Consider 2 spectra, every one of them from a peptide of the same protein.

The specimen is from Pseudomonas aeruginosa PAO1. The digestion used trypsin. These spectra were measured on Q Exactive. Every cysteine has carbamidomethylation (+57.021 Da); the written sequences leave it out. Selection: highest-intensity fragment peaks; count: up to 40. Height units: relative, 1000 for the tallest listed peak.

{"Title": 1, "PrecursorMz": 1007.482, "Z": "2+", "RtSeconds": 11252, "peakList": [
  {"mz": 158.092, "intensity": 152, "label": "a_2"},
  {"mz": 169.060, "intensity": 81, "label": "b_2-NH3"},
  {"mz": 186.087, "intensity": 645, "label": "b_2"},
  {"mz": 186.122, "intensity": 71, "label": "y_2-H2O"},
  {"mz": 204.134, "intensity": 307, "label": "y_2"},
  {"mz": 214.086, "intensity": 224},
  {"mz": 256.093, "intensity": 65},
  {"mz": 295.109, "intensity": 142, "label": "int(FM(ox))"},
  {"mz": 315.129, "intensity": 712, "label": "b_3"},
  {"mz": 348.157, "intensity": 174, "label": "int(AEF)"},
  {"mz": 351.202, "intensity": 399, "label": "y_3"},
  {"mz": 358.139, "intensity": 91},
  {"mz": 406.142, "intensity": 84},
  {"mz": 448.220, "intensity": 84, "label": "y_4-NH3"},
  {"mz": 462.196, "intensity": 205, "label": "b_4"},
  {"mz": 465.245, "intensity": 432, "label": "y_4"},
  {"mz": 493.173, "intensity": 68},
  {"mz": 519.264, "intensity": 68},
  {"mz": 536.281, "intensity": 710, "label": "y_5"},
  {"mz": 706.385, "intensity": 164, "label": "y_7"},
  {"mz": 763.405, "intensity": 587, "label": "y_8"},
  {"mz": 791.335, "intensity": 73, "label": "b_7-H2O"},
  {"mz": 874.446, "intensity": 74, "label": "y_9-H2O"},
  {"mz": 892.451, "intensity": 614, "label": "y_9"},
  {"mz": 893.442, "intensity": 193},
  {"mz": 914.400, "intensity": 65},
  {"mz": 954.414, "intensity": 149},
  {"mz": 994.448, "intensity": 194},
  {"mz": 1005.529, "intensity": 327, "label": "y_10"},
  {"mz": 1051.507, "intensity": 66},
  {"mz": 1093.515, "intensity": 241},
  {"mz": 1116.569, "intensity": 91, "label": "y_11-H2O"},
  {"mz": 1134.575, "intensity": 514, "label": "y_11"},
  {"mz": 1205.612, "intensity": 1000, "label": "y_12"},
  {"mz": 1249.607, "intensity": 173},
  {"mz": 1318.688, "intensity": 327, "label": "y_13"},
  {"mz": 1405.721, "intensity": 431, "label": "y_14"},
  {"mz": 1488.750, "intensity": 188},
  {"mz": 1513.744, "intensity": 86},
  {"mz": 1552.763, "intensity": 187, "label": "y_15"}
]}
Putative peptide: NAEFM(ox)SLAEIEGGIANFGK
Confidence in the match: 99%

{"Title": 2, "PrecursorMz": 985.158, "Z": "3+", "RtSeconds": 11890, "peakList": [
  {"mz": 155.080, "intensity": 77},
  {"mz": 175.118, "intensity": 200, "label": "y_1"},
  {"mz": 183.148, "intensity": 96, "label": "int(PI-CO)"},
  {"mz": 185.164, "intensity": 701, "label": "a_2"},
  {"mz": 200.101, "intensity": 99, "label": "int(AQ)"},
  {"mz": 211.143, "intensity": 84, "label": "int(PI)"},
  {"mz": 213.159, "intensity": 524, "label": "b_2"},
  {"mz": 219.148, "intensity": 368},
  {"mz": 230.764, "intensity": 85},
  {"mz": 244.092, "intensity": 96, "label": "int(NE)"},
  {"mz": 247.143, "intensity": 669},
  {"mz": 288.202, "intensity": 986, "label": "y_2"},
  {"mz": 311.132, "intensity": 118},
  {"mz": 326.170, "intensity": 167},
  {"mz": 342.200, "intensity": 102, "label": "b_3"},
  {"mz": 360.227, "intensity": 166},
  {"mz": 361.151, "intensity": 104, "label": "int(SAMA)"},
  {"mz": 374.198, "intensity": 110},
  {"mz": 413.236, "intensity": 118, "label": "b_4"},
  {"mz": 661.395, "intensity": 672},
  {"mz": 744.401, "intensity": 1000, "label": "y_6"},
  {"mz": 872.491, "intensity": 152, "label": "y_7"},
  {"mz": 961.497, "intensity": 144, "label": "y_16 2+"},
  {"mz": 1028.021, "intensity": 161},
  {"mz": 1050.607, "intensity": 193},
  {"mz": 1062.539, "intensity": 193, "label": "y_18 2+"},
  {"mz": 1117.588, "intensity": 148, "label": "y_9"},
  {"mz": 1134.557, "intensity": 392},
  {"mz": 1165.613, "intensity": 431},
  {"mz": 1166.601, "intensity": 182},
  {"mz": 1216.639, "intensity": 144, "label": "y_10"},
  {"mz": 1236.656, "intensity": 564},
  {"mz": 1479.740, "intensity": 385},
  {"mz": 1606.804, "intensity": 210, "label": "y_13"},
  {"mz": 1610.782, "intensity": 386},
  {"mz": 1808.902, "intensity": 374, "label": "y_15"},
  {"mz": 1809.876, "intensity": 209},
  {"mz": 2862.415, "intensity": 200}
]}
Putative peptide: LVEAQSAMAMLTTFNEVNMKPIMDLR
Confidence in the match: 99%
Further peaks fit a co-eluting peptide: VFIMDQADEFLPLYLR/2 at m/z 985.51, with b_2 247.143, b_3 360.227, y_9 1165.613, y_10 1236.656, y_12 1479.740, y_13 1610.782

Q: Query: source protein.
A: Dihydrolipoyllysine-residue succinyltransferase component of 2-oxoglutarate dehydrogenase complex (sucB, Q9I3D2).

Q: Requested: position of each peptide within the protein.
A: LVEAQSAMAMLTTFNEVNMKPIMDLR (195-220), NAEFMSLAEIEGGIANFGK (290-308).

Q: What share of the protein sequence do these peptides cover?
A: 45 of 409 amino acid residues (11%).